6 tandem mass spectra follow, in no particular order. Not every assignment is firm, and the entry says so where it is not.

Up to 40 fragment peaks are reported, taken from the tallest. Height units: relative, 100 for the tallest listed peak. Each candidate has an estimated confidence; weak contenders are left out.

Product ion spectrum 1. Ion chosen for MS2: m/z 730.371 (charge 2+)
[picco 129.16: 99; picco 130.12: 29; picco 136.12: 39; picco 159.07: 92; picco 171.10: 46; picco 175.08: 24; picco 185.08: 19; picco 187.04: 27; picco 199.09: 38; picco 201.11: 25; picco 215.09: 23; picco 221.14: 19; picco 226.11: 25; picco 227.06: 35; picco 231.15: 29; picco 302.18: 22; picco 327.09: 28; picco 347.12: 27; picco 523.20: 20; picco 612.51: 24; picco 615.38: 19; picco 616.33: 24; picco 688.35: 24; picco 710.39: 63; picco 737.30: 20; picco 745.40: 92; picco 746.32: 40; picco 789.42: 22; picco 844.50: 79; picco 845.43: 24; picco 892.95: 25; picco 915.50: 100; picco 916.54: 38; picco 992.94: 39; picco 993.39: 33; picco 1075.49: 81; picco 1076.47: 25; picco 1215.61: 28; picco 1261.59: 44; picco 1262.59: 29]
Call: VVWC[+57.0215]AVGE[+14.0157]QELR
P(correct): 40%
Other contenders: VVWC[+57.0215]AVGEQE[+14.0157]LR 40%; none of these 20%
Peak labels (best match): immonium W = 159.07, a2 = 171.10, y1 = 175.08, b2 = 199.09, b5 = 616.33, y5 = 688.35, y6 = 745.40, y6 isotope = 746.32, y7 = 844.50, y7 isotope = 845.43, y8 = 915.50, y8 isotope = 916.54, y9 = 1075.49, y9 isotope = 1076.47, y10 = 1261.59, y10 isotope = 1262.59

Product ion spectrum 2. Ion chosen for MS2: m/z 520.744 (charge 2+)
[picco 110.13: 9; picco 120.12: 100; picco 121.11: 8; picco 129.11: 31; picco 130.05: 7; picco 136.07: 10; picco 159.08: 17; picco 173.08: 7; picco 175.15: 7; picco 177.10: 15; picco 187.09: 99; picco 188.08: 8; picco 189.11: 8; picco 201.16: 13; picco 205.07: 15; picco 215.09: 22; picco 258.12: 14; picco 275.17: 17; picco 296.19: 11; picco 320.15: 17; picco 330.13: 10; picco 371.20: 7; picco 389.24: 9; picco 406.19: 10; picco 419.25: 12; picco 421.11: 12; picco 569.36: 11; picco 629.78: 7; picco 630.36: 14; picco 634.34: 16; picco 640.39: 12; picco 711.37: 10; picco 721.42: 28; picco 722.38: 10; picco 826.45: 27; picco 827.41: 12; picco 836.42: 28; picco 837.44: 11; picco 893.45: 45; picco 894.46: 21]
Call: FGDSNTVMR[+14.0157]
P(correct): 85%
Other contenders: none of these 15%
Molecular formula: C43H69N13O15S
Peak labels: a2 = 177.10, b2-H2O = 187.09, b2 = 205.07, b3 or y2 = 320.15, b4-H2O = 389.24, y3 = 419.25, y5 = 634.34, y6 = 721.42, y6 isotope = 722.38, y7 = 836.42, y7 isotope = 837.44, y8 = 893.45, y8 isotope = 894.46

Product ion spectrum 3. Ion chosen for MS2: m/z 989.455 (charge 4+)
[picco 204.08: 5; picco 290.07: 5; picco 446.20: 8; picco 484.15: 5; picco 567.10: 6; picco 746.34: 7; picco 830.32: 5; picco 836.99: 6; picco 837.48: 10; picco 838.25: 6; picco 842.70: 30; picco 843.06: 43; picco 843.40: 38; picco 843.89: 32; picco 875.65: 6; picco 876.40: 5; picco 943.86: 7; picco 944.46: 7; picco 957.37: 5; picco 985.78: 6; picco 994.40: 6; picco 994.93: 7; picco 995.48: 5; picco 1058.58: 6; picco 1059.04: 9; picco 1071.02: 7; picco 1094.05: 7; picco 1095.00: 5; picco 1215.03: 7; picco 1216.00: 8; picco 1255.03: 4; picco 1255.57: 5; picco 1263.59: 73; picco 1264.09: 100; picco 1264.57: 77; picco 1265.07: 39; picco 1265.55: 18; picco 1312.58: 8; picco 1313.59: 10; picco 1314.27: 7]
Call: WMQVSNPEAGETVPGGQAQTGASTESGRQE[+14.0157]WSSTHPR
P(correct): 15%
Other contenders: WMQVSNPEAGETVPGGQAQTGASTE[+14.0157]SGRQEWSSTHPR 10%; WMQVSNPEAGETVPGGQAQTGASTESGR[+14.0157]QEWSSTHPR 10%; none of these 65%
Peak labels (best match): a2 = 290.07, b3 = 446.20, b6 = 746.34, y24+++ = 843.06, b7 = 843.40, y17++ = 943.86, y18++ = 994.40, y19++ = 1058.58, y20++ = 1094.05, y23++ = 1215.03, y24++ = 1264.09, b12-H2O = 1312.58, b12-NH3 or y25++ = 1313.59

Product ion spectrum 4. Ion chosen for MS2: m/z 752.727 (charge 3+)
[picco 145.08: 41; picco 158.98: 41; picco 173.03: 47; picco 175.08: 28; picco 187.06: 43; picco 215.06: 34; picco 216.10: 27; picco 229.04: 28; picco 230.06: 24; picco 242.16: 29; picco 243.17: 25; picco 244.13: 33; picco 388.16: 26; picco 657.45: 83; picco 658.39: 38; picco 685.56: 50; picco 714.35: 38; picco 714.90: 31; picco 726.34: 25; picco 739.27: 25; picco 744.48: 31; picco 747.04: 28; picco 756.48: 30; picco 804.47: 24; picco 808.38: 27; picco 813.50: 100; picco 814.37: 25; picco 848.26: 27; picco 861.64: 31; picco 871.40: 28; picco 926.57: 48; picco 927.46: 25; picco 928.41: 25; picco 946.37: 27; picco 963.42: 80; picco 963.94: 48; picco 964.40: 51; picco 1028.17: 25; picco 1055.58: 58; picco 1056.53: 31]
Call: no peptide assigned

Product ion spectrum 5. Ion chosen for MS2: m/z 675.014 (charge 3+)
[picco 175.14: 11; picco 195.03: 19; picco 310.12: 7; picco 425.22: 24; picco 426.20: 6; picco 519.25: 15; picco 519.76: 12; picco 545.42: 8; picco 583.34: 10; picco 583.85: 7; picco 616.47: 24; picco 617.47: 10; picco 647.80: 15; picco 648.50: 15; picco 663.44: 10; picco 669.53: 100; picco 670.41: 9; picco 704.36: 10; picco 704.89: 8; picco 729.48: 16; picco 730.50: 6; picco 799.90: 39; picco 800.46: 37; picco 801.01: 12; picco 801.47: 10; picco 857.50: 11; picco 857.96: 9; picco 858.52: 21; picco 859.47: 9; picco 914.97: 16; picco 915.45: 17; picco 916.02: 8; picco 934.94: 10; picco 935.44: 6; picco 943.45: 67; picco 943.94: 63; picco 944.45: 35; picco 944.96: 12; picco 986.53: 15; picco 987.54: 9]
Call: HGDDLRNTKQEIAE[+14.0157]INR
P(correct): 85%
Other contenders: none of these 15%
Molecular formula: C83H139N29O30
Peak labels: y1 = 175.14, b2 = 195.03, b3 = 310.12, b4 = 425.22, b4 isotope = 426.20, b9++ = 519.25, y4 = 545.42, b10++ = 583.34, y5 = 616.47, y5 isotope = 617.47, b11++ = 647.80, b12++ = 704.36, y6 = 729.48, y6 isotope = 730.50, y13++ = 799.90, y14++ = 857.50, y7 = 858.52, y7 isotope = 859.47, y15++ = 914.97, y16++ = 943.45, y8 = 986.53, y8 isotope = 987.54

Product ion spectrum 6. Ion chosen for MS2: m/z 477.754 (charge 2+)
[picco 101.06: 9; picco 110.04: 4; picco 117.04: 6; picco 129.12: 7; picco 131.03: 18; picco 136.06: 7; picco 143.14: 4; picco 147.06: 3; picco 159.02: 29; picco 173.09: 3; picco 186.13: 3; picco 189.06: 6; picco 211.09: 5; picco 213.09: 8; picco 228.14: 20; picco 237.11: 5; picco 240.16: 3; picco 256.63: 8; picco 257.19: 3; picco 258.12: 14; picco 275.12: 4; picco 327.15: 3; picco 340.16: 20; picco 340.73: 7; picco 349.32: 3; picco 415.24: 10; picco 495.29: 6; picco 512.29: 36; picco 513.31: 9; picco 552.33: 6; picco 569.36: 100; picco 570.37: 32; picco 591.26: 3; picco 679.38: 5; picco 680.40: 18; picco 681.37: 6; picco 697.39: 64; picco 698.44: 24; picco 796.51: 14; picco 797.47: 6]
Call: SAVQGPPER[+14.0157]
P(correct): 50%
Other contenders: SAVQGPPE[+14.0157]R 35%
Peak labels (best match): a2 = 131.03, b2 = 159.02, y1 = 189.06, b3-H2O = 240.16, y4++ = 256.63, b3 = 258.12, y6-H2O++ = 340.16, y6++ = 349.32, y3 = 415.24, y4-NH3 = 495.29, y4 = 512.29, y4 isotope = 513.31, y5-NH3 = 552.33, y5 = 569.36, y5 isotope = 570.37, y6-H2O = 679.38, y6-NH3 = 680.40, y6-NH3 isotope = 681.37, y6 = 697.39, y6 isotope = 698.44, y7 = 796.51, y7 isotope = 797.47

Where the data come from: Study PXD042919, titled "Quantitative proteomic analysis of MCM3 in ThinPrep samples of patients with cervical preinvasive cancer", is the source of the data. The sample analysed here came from Homo sapiens. The sample was digested using trypsin. The fragment scans are low resolution (about ±0.5 m/z).